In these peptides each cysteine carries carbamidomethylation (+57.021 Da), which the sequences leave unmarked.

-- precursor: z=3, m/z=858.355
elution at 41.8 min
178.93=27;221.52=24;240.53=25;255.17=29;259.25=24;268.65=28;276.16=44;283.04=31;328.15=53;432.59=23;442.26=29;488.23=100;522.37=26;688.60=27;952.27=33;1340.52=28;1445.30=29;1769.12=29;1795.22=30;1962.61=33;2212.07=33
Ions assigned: y2 +EK = 276.16, y4 +PD = 488.23, b3 +TPE = 328.15
Best candidate: TPELEGPDEDEEDEAGEKDPDEK (confidence 60%)
Observed mass: 2572.043 Da

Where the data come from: The sample is from Sparus aurata. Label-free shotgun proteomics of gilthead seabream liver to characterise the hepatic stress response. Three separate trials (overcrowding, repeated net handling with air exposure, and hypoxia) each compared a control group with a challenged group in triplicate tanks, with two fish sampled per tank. Sample details: material: liver; trial: overcrowding; time: 54 days. Digestion was done with trypsin. Instrument of acquisition: Q Exactive.